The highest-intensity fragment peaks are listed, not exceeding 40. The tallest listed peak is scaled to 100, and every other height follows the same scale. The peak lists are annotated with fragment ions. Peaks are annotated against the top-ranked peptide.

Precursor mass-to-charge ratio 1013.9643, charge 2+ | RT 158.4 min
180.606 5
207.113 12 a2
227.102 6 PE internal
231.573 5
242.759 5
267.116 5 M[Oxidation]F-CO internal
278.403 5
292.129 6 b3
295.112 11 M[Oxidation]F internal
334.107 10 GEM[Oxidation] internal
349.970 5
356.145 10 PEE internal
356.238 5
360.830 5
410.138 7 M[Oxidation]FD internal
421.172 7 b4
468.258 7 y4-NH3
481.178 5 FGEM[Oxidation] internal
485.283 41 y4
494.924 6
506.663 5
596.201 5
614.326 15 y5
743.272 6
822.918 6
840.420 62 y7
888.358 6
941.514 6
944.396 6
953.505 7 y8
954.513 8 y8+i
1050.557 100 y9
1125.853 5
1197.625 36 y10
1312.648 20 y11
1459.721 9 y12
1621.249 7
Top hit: SFGEM[Oxidation]FDFPLPEEPNVR
Confidence: 0.99
Competing matches: nothing close
Modifications: oxidation on M5
Error: -0.1 ppm
Matched intensity: 80%
Cleavages seen: 10 of 16
From protein: Serine protease (CT1447, Q8KCH4)
Location: 104-120
Taxon: Chlorobaculum tepidum
Precursor neutral mass: 2025.914 Da

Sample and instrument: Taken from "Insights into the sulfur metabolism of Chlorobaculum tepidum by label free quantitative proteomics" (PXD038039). Biological source: Chlorobaculum tepidum TLS. Sample details: material: whole cell lysate; time: 40 hours post incubation. The peptides come from proteins digested with trypsin. Fragmentation was carried out by HCD.